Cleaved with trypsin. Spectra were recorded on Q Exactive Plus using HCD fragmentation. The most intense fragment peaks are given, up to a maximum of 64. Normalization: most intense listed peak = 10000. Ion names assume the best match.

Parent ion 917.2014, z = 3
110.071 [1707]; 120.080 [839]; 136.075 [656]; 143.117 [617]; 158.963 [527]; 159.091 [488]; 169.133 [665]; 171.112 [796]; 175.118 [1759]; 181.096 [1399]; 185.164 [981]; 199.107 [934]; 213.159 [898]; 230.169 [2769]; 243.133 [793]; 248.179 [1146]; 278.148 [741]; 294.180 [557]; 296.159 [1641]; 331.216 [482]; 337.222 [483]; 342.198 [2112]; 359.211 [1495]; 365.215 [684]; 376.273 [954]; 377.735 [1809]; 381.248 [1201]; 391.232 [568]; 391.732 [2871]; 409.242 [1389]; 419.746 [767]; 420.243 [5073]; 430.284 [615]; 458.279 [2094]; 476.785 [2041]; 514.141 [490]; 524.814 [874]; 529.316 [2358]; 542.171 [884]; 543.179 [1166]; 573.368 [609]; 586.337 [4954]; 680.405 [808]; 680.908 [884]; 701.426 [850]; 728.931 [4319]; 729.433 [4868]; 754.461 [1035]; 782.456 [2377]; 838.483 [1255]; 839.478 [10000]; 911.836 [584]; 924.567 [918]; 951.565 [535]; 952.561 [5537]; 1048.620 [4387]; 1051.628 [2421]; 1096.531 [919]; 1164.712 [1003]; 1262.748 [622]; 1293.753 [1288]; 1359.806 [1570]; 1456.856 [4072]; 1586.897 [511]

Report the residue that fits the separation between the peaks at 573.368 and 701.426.
The two peaks differ by 128.058; this matches glutamine (Q), residue mass 128.059.

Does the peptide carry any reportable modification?
Yes, the peptide is modified: a TMT 6/10/11-plex tag on the N-terminus.

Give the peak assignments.
y1 +R (175.118); y5 (573.368); y6 +Q (701.426); y7 +H (838.483); y7++ (419.746); y8 +L (951.565); y9 +P (1048.620); y9++ (524.814); y11 +TL (1262.748); y12 +P (1359.806); y12++ (680.405); y13 +P (1456.856); y13++ (728.931); b1 +[TMT6plex]-E (359.211); b2 +V (458.279); b3 +A (529.316); b4 +G (586.337); b6 +PV (782.456); b7 +G (839.478); b8 +L (952.561); b9 +V (1051.628); b10 +L (1164.712); b11 +E (1293.753); a1 (331.216); a2 (430.284); a6 (754.461); a8 (924.567); internal VA-CO (143.117); internal VA (171.112); internal PT-H2O (181.096); internal LV-CO (185.164); internal PT (199.107); internal LV (213.159); internal LE (243.133); internal PPT-H2O (278.148); internal PPT (296.159); internal VLE (342.198); internal PPTL (409.242); H immonium (110.071); intact tag (230.169); y12++ 13C (680.908); y13++ 13C (729.433)

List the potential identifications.
[TMT6plex]-EVAGPVGLVLEPPTLPLHQALTLR [0.90]

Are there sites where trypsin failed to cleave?
Zero.

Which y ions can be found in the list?
y1, y5, y6, y7, y8, y9, y11, y12 and y13.

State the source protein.
Phosphatidylinositol 3-kinase regulatory subunit beta (Pik3r2, O08908), residues 200 to 223.